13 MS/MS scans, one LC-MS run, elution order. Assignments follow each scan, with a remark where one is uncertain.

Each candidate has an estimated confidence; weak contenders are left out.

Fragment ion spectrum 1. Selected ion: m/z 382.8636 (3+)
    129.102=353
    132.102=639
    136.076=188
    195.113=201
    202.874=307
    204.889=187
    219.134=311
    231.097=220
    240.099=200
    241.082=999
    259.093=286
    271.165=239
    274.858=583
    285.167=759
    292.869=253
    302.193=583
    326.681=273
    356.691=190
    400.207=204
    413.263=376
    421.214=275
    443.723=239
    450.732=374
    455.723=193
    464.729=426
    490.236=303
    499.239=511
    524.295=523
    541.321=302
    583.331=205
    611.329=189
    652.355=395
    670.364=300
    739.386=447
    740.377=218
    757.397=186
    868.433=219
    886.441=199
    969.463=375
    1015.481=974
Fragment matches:
| m/z | ion |
|---|---|
| 132.102 | y1 |
| 219.134 | y2 |
| 231.097 | internal-EE-CO |
| 241.082 | internal-EE-H2O |
| 259.093 | internal-EE |
| 271.165 | b4²⁺ |
| 285.167 | b2 |
| 326.681 | b5-H2O²⁺ |
| 400.207 | b6²⁺ |
| 413.263 | b3 |
| 455.723 | b7-H2O²⁺ |
| 464.729 | b7²⁺ |
| 499.239 | b8-H2O²⁺ |
| 524.295 | b4-NH3 |
| 541.321 | b4 |
| 652.355 | b5-H2O |
| 670.364 | b5 |
| 1015.481 | b8 |
Proposed peptide: RQKQEEESL - 99%
Molecular formula: C46H79N15O19; Precursor error: +1.1 ppm; Bond coverage: 7 of 8; Protein's organism: Homo sapiens; Stretches of unproven order: R1-Q2

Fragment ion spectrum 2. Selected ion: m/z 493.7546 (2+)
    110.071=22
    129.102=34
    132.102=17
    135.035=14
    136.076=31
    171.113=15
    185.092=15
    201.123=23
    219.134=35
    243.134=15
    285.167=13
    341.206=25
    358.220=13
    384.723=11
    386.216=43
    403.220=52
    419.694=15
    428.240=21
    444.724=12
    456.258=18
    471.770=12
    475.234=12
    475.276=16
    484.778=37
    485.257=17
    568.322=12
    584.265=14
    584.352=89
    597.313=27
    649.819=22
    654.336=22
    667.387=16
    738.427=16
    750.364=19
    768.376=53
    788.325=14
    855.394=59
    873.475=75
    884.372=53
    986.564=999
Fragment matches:
| m/z | ion |
|---|---|
| 132.102 | y1 |
| 201.123 | y2-H2O |
| 219.134 | y2 |
| 285.167 | b2 |
| 358.220 | a3 |
| 386.216 | b3 |
| 419.694 | b8-NH3²⁺ |
| 584.265 | y6-NH3 |
| 597.313 | b5 |
| 654.336 | b6 |
| 750.364 | b7-H2O |
| 768.376 | b7 |
Proposed peptide: RQTPNGNSL - 99%
Molecular formula: C39H67N15O15; Precursor error: +0.5 ppm; Bond coverage: 6 of 8; Protein's organism: Homo sapiens; Stretches of unproven order: R1-Q2, P4-N5

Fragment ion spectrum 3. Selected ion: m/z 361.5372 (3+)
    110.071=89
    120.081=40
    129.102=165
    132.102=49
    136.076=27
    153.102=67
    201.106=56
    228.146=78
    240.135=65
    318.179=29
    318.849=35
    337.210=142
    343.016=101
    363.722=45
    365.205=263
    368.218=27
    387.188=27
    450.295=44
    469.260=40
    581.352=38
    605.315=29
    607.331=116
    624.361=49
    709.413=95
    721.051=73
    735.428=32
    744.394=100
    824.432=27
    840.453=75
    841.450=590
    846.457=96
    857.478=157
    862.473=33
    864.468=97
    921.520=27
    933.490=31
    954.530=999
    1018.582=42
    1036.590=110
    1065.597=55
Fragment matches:
| m/z | ion |
|---|---|
| 110.071 | imm H |
| 132.102 | y1 |
| 228.146 | b2 |
| 337.210 | a3 |
| 365.205 | b3 |
| 368.218 | b6²⁺ |
| 387.188 | internal-EKE |
| 605.315 | y5 |
| 607.331 | b5 |
| 735.428 | b6 |
| 846.457 | b7-H2O |
| 864.468 | b7 |
| 933.490 | b8-H2O |
Proposed peptide: RAHLEKESI - 99%
Molecular formula: C46H79N15O15; Precursor error: +1.6 ppm; Bond coverage: 7 of 8; Protein's organism: Homo sapiens; Stretches of unproven order: R1-A2

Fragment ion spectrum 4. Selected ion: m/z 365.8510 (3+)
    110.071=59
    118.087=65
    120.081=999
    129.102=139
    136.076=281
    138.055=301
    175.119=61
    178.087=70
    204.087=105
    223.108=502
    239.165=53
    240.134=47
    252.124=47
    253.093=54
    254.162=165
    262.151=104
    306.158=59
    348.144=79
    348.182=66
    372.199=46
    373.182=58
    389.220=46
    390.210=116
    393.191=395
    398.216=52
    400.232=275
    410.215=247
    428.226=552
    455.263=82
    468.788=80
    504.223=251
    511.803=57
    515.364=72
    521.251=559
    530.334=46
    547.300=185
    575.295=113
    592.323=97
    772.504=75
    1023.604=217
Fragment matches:
| m/z | ion |
|---|---|
| 120.081 | imm F |
| 252.124 | y4-H2O²⁺ |
| 254.162 | b2 |
| 306.158 | y2 |
| 372.199 | internal-QSR |
| 393.191 | y3 |
| 400.232 | a4 |
| 410.215 | b4-H2O |
| 428.226 | b4 |
| 504.223 | y4-NH3 |
| 521.251 | y4 |
| 547.300 | a5 |
| 575.295 | b5 |
Proposed peptide: RPSSFQSRM - 99%
Molecular formula: C45H74N16O14S; Precursor error: +1.9 ppm; Bond coverage: 5 of 8; Protein's organism: Homo sapiens; Stretches of unproven order: R1-P2, R8-M9

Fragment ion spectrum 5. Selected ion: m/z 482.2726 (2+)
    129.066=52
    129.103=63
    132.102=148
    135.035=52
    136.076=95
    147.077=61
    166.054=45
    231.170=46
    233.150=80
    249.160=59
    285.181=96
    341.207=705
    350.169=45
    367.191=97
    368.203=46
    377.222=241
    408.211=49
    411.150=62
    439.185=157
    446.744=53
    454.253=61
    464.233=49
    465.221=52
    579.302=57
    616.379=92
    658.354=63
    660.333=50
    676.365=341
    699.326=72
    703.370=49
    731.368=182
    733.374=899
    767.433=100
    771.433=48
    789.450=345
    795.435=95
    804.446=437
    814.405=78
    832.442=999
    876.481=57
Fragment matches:
| m/z | ion |
|---|---|
| 132.102 | y1 |
| 231.170 | y2 |
| 367.191 | b7²⁺ |
| 368.203 | b3 |
| 408.211 | b8-NH3²⁺ |
| 464.233 | b4-H2O |
| 465.221 | b4-NH3 |
| 579.302 | b5 |
| 733.374 | b7 |
| 804.446 | a8 |
| 832.442 | b8 |
Proposed peptide: RPNNPPGVL - 99%
Molecular formula: C42H70N14O12; Precursor error: +0.9 ppm; Bond coverage: 4 of 8; Protein's organism: Homo sapiens; Stretches of unproven order: R1-N3, N4-P5, P6-G7

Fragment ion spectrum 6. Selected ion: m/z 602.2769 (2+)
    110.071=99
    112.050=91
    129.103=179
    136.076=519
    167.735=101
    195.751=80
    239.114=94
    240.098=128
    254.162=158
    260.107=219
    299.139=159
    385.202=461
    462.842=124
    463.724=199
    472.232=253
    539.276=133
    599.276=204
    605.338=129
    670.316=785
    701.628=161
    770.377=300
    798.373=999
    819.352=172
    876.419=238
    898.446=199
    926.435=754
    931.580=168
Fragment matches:
| m/z | ion |
|---|---|
| 254.162 | b2 |
| 260.107 | y2-H2O |
| 385.202 | b3 |
| 463.724 | b8²⁺ |
| 539.276 | b5 |
| 670.316 | b6 |
| 770.377 | a7 |
| 798.373 | b7 |
| 819.352 | y7 |
| 926.435 | b8 |
Proposed peptide: RPMPGMQQQM - 99%
Molecular formula: C48H82N16O14S3; Precursor error: +2.8 ppm; Bond coverage: 6 of 9; Protein's organism: Homo sapiens; Stretches of unproven order: R1-P2, P4-G5, Q9-M10

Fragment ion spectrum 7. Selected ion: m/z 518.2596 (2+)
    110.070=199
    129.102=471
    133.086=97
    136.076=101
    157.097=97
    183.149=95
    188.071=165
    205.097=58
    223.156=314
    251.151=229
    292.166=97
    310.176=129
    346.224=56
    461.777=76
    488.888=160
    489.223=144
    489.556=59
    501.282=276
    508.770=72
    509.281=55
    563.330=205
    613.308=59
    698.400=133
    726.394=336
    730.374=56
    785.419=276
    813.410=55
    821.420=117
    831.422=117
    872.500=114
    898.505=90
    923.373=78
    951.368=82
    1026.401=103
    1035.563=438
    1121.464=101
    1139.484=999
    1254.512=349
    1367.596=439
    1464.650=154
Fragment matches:
| m/z | ion |
|---|---|
| 205.097 | y1 |
| 730.374 | b7 |
| 813.410 | b8-H2O |
| 831.422 | b8 |
Proposed peptide: KQSIDSATW - 35%; alternatively KTNESLGTW - 35%
Probably mixed in: HILGAAYKY (2+, m/z 518.28): b2 251.151, y2 310.176, b6 563.330, b7 726.394, y7 785.419, y8 898.505

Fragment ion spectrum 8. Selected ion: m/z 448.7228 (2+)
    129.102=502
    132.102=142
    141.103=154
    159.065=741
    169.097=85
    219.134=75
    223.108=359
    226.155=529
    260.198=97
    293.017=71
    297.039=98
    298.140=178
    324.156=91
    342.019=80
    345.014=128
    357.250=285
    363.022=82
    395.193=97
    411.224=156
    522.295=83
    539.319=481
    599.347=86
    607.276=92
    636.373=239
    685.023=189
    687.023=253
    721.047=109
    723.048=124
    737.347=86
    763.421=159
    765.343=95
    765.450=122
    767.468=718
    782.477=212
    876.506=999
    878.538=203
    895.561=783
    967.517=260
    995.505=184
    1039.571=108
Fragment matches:
| m/z | ion |
|---|---|
| 132.102 | y1 |
| 141.103 | a2 |
| 169.097 | b2 |
| 219.134 | y2 |
| 395.193 | b4 |
| 737.347 | a8 |
| 765.343 | b8 |
Proposed peptide: APPEPADSL - 65%; alternatively APEPGPSEL - 25%

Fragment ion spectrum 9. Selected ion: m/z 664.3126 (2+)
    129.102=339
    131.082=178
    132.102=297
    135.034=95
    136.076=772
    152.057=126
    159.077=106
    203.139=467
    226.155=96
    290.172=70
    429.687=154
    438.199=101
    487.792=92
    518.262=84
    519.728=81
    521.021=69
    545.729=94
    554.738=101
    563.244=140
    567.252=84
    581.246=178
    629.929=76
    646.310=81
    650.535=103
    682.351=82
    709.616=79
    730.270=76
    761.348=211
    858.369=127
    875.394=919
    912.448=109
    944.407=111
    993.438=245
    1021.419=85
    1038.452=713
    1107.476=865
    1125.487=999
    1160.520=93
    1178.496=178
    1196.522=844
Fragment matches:
| m/z | ion |
|---|---|
| 131.082 | internal-SA-CO |
| 132.102 | y1 |
| 136.076 | imm Y |
| 159.077 | internal-SA |
| 203.139 | y2 |
| 226.155 | b2 |
| 290.172 | y3 |
| 429.687 | b7-NH3²⁺ |
| 438.199 | b7²⁺ |
| 518.262 | b4 |
| 519.728 | b8²⁺ |
| 554.738 | b9-NH3²⁺ |
| 563.244 | b9²⁺ |
| 761.348 | b6 |
| 858.369 | b7-NH3 |
| 875.394 | b7 |
| 1021.419 | b8-NH3 |
| 1038.452 | b8 |
| 1107.476 | b9-H2O |
| 1125.487 | b9 |
| 1196.522 | b10 |
Proposed peptide: KPYEDQNYSAL - 99%
Molecular formula: C59H86N14O21; Precursor error: +1.1 ppm; Bond coverage: 7 of 10; Protein's organism: Homo sapiens; Stretches of unproven order: K1-P2, Y3-E4, D5-Q6

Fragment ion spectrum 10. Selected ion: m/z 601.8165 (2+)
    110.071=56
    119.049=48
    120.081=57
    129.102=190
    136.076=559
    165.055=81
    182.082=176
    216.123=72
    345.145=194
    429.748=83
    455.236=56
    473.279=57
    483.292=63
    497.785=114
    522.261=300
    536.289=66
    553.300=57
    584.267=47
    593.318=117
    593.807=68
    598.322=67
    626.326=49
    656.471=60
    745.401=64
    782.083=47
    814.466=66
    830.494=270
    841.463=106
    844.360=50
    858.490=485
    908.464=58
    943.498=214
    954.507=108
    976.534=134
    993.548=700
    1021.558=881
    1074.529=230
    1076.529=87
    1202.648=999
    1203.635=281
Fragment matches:
| m/z | ion |
|---|---|
| 136.076 | imm Y |
| 182.082 | y1 |
| 345.145 | y2 |
| 429.748 | b7²⁺ |
| 745.401 | b6 |
| 830.494 | a7 |
| 841.463 | b7-NH3 |
| 858.490 | b7 |
| 943.498 | y7 |
| 1021.558 | b8 |
| 1074.529 | y8 |
Proposed peptide: KMLRDTLYY - 99%
Molecular formula: C55H87N13O15S; Precursor error: +1.6 ppm; Bond coverage: 5 of 8; Protein's organism: Homo sapiens; Stretches of unproven order: L3-T6

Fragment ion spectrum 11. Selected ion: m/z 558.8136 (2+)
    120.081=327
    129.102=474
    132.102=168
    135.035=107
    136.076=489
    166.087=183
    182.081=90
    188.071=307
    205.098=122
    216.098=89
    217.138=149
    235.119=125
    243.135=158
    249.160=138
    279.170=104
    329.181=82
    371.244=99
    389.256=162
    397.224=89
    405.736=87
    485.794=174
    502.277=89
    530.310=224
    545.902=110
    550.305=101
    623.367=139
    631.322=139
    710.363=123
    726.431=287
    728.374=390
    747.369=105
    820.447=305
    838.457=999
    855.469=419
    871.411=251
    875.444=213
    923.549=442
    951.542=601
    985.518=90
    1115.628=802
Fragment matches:
| m/z | ion |
|---|---|
| 120.081 | imm F |
| 166.087 | y1 |
| 216.098 | internal-SQ |
| 235.119 | internal-PH |
| 279.170 | y2 |
| 329.181 | internal-SQL |
| 371.244 | b3-H2O |
| 389.256 | b3 |
| 550.305 | prec-NH3²⁺ |
| 623.367 | b5 |
| 631.322 | y5 |
| 710.363 | y6-H2O |
| 728.374 | y6 |
| 820.447 | b7-H2O |
| 838.457 | b7 |
| 875.444 | y7 |
| 923.549 | a8 |
| 951.542 | b8 |
Proposed peptide: KLFPHSQLF - 99%
Molecular formula: C55H81N13O12; Precursor error: -0.1 ppm; Bond coverage: 6 of 8; Protein's organism: Homo sapiens; Stretches of unproven order: K1-L2, S6-Q7

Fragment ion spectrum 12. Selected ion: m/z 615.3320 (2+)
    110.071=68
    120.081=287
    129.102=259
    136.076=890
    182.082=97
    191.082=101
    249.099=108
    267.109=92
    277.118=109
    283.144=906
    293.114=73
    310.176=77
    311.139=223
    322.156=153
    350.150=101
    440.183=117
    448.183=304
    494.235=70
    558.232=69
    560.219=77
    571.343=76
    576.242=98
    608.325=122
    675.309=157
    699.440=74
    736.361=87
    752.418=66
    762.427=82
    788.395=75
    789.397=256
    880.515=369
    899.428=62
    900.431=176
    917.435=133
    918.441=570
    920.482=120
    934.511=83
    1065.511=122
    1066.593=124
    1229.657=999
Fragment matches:
| m/z | ion |
|---|---|
| 136.076 | imm Y |
| 182.082 | y1 |
| 310.176 | y2 |
| 322.156 | a2 |
| 350.150 | b2 |
| 752.418 | y6 |
| 789.397 | b6-H2O |
| 880.515 | y7 |
| 920.482 | b7 |
| 1066.593 | y8 |
| 1229.657 | prec |
Proposed peptide: YWKELSLKY - 99%
Molecular formula: C61H88N12O15; Precursor error: +0.2 ppm; Bond coverage: 5 of 8; Protein's organism: Homo sapiens; Stretches of unproven order: E4-L7
Probably mixed in: YFELVQHEY (2+, m/z 614.29): b2 311.139, b3 440.183, y3 448.183, y4 576.242, y5 675.309, y6 788.395, y7 917.435

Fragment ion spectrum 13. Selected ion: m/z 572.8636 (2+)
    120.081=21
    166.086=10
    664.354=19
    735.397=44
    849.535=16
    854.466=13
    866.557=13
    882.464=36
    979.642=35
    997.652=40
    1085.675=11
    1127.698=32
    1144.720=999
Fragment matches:
| m/z | ion |
|---|---|
| 120.081 | imm F |
| 166.086 | y1 |
| 849.535 | b7-NH3 |
| 866.557 | b7 |
| 979.642 | b8 |
| 1144.720 | prec |
Proposed peptide: RVDRIILLF - 90%
Molecular formula: C54H93N15O12; Precursor error: -0.1 ppm; Bond coverage: 2 of 8; Stretches of unproven order: R1-L7

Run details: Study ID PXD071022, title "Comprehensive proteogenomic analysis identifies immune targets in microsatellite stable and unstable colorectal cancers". The analysed material came from Homo sapiens. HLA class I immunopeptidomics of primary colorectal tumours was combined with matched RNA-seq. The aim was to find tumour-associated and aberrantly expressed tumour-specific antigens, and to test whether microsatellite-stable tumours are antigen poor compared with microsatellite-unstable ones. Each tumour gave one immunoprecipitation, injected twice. The sample: material: primary tumor tissue (colon); clinical group: mucinous adenocarcinoma; extract: HLA class I peptides (W6/32 immunoprecipitation). Note that the peptides were measured with no protease digestion. MS used: Orbitrap Ascend.